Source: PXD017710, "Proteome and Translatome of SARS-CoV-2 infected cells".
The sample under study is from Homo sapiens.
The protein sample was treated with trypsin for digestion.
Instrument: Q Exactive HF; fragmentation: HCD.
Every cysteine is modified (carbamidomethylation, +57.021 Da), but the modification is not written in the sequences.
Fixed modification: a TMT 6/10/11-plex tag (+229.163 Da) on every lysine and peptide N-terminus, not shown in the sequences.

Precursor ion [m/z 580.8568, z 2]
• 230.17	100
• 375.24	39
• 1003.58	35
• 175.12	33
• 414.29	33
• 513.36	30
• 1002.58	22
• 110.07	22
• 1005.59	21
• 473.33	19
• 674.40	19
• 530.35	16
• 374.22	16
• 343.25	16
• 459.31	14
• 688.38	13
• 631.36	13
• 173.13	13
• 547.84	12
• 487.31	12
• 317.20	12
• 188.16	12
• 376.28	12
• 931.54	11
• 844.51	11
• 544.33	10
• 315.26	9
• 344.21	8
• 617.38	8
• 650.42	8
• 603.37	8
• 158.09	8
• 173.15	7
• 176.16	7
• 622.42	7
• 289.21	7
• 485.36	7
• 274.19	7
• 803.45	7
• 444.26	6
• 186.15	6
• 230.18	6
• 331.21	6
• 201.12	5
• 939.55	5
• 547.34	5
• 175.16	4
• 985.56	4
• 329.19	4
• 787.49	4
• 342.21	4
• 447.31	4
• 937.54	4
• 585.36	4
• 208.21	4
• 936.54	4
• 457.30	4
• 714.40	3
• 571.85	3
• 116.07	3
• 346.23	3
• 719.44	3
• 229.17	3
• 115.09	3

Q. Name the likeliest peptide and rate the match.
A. SGLGSGPK (99%)

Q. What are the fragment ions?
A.
mz,ion
230.17,tag ion
289.21,a1
317.20,b1
329.19,y5-NH3++
346.23,a2
374.22,b2
376.28,y1
459.31,a3
473.33,y2
487.31,b3
530.35,y3
544.33,b4
571.85,prec-H2O++
603.37,a5
617.38,y4
631.36,b5
674.40,y5
688.38,b6
787.49,y6
844.51,y7

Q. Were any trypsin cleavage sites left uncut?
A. The peptide contains none.